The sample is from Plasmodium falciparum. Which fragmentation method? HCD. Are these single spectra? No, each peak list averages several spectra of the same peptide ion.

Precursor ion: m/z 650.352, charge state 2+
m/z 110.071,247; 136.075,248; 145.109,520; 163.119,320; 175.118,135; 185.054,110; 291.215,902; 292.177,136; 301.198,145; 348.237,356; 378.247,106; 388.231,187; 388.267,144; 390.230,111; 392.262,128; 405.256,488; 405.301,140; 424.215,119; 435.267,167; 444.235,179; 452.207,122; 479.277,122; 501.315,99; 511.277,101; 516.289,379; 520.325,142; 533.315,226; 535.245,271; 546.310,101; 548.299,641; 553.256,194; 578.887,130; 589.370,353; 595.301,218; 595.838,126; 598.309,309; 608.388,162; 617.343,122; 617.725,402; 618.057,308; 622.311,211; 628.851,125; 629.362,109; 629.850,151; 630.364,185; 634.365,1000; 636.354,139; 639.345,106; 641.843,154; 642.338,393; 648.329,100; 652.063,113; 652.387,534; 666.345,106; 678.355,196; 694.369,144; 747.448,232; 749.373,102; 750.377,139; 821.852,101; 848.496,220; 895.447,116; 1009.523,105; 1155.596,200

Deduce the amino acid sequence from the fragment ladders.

The uncharged mass of the precursor at m/z 650.352 (2+) is 1298.689 Da.

From a start of water plus a proton (19.018), the y ions read from the C-terminal end:
y1 291.215: +272.197 = K(+144.10)
y2 405.256: +114.041 = N
y3 533.315: +128.059 = Q
y4 634.365: +101.050 = T
y5 747.448: +113.083 = L/I
y6 848.496: +101.048 = T
Intact peptide (MH+) less the final y ion: 451.20 = an unresolved gap

b ions read from the N-terminal end; the starting point is a proton (1.007):
b1 292.177: +291.170 = F with the terminal +144.10
b(n) 452.207: +160.030 = tentatively C + G, order unknown
b(n) 553.256: +101.049 = T
b(n) 666.345: +113.089 = L/I
b(n) 895.447: +229.102 = tentatively Q + T, order unknown
Delta mass, final b ion to full peptide (MH+ minus water): 386.24 = tentatively K(+144.10) + N, order unknown

These steps get as far as (+144.10)-F{160.030}TLTQNK(+144.10), leaving the gaps open. Read L as L or I.

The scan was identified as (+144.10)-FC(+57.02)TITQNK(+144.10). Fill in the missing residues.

C(+57.02) accounts for the 160.030 gap (calc. 160.031).
The peptide's calculated mass is 1298.690 Da.

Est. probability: 99%
Assigned peaks: cleaved tag at 145.11 | y1 at 291.22 | b1 at 292.18 | y2-NH3 at 388.23 | y2 at 405.26 | a2 at 424.22 | b2 at 452.21 | y3-NH3 at 516.29 | y3 at 533.32 | b3-H2O at 535.25 | b3 at 553.26 | y4-NH3 at 617.34 | y4 at 634.37 | prec-NH3^2 at 641.84 | b4-H2O at 648.33 | b4 at 666.35 | y5 at 747.45 | b5-H2O at 749.37 | y6 at 848.50 | b6 at 895.45